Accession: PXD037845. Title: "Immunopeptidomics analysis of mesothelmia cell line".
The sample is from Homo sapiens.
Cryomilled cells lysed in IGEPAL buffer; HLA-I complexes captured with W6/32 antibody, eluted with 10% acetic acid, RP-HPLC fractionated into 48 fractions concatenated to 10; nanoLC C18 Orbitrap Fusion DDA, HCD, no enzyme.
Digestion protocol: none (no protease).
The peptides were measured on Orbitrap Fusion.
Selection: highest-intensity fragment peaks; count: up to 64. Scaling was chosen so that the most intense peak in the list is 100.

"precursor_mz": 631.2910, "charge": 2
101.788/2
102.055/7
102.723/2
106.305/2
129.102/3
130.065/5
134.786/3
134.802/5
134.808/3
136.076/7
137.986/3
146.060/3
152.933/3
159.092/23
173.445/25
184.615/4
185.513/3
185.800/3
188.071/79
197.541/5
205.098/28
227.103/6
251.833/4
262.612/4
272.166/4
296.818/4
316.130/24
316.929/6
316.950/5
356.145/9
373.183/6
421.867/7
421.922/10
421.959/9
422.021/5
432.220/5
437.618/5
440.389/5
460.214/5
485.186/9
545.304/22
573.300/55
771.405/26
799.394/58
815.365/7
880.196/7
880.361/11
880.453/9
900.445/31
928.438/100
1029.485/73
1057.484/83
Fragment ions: 205.098: y1, 373.183: b3, 460.214: b4, 573.300: b5, 799.394: b7, 928.438: b8, 1057.484: b9, 316.130: y2-18, 432.220: a4, 545.304: a5, 771.405: a7, 900.445: a8, 1029.485: a9, 227.103: internal PE, 356.145: internal PEE, 485.186: internal PEEE, 102.055: imm E, 159.092: imm W
Assignment: SERSLPEEEW
Estimated confidence: 0.99
Other contenders: n/a
Formula: C54H80N14O21 | Theoretical neutral mass: 1260.5622 Da | Mass error: +4.1 ppm | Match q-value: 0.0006 | From protein: Zinc finger homeobox protein 4 (ZFHX4, Q86UP3) | Species: Homo sapiens | Measured neutral mass: 1260.567 Da | Residues whose order the peaks leave open: S1-R3, P6-E7